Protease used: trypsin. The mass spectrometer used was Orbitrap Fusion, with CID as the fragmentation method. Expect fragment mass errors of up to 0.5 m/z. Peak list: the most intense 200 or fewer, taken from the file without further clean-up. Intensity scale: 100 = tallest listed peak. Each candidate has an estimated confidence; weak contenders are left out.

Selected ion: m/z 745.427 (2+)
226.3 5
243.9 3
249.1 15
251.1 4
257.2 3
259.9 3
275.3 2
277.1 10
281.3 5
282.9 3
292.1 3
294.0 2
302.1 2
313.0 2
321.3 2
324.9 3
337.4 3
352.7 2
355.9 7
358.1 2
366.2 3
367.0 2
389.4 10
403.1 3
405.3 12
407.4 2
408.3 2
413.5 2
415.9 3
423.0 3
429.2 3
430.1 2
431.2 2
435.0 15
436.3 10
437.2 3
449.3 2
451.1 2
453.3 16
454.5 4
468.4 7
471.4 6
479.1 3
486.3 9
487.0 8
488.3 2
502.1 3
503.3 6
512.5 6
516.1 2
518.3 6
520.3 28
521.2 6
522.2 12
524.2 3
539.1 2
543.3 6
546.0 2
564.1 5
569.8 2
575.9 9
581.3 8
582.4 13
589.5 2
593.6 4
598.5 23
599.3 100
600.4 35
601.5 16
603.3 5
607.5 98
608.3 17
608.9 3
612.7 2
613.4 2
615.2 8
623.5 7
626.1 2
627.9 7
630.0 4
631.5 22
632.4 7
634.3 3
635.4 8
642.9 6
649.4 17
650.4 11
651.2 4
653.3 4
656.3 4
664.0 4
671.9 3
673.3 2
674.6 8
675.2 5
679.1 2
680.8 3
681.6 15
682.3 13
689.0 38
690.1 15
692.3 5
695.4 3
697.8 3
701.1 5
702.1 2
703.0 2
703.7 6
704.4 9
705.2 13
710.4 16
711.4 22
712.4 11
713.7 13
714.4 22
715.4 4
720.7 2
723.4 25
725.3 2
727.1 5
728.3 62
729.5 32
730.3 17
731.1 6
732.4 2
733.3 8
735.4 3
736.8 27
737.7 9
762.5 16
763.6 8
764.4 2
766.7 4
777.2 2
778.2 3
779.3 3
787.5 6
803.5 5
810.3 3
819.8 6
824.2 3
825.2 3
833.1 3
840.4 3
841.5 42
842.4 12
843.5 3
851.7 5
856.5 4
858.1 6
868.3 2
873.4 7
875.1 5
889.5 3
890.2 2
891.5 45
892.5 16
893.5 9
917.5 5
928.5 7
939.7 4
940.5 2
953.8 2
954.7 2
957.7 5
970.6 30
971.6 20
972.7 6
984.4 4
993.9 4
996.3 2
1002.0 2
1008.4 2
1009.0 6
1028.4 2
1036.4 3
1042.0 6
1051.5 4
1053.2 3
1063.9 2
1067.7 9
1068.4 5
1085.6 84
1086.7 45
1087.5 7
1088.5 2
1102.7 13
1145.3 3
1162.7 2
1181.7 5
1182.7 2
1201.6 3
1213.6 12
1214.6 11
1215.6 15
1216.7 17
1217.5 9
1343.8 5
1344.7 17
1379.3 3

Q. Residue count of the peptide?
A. 12 residues in total.

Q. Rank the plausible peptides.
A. LYKDEIEPNLKK, probability 99%

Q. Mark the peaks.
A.
  257.2 y2-H2O+
  277.1 b2+
  405.3 b3+
  503.3 b4-NH3+
  520.3 b4+
  521.2 b4+ iso1
  582.4 y5-NH3+
  599.3 y5+
  600.4 y5+ iso1
  607.5 y10++
  649.4 b5+
  689.0 y11++
  710.4 y6-H2O+
  728.3 y6+
  729.5 y6+ iso1
  762.5 b6+
  763.6 b6+ iso1
  841.5 y7+
  842.4 y7+ iso1
  891.5 b7+
  892.5 b7+ iso1
  970.6 y8+
  971.6 y8+ iso1
  1085.6 y9+
  1086.7 y9+ iso1
  1102.7 b9+
  1213.6 y10+
  1214.6 y10+ iso1
  1215.6 b10+
  1343.8 b11+

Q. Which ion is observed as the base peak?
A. That peak, m/z 599.3, is y5+: the last 5 residues (PNLKK), charge 1+.